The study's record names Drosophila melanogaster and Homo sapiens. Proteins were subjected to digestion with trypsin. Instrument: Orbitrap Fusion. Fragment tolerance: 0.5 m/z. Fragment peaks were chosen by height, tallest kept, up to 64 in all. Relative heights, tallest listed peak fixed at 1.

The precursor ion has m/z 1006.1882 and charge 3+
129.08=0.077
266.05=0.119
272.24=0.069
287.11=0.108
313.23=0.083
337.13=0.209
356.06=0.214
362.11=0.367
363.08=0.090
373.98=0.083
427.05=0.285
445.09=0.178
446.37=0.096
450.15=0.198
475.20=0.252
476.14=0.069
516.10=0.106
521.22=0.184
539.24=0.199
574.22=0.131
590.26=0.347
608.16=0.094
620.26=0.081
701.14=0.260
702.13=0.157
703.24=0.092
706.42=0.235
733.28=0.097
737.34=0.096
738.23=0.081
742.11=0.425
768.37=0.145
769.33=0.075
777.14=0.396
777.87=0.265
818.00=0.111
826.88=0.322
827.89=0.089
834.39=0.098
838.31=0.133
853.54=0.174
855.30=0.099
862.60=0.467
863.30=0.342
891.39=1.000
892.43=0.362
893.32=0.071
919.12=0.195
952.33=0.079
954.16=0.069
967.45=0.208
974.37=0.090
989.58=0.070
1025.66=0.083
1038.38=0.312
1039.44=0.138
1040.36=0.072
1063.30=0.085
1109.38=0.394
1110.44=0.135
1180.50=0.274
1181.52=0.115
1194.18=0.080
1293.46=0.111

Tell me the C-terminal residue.
Lysine, written K.

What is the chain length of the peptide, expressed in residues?
31 residues.

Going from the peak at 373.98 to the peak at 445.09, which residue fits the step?
gap=71.11; residue=alanine (A); residue mass=71.04

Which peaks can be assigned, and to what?
129.08 → y1-H2O
287.11 → b2
356.06 → b3-H2O
362.11 → y3
363.08 → y3 isotope
373.98 → b3
427.05 → b4-H2O
445.09 → b4
475.20 → y4
476.14 → y4 isotope
516.10 → b5
574.22 → y5
701.14 → b7
706.42 → b15^2
737.34 → y6
742.11 → b16^2
768.37 → b17-H2O^2 or y15^2
777.14 → b17^2
818.00 → b18-H2O^2
826.88 → b18^2
834.39 → y26^3
838.31 → y7
853.54 → b19-H2O^2
855.30 → b9-H2O
862.60 → b19^2
919.12 → b20^2
967.45 → y8
974.37 → b10
1025.66 → b23^2
1038.38 → y9
1039.44 → y9 isotope
1109.38 → y10
1110.44 → y10 isotope
1180.50 → y11
1181.52 → y11 isotope
1194.18 → y25^2
1293.46 → y12

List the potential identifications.
(+42.01)-MLSAANATATATHGAAAVAIAAAETYVITNK
Reliability: very high, 99%

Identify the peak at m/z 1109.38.
You are looking at y10 at m/z 1109.38, which corresponds to the last 10 residues (AAETYVITNK), charge 1+.

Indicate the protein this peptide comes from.
Capicua, isoform G (cic, A0A0B4KGD7, Drosophila melanogaster), residues 1 to 31.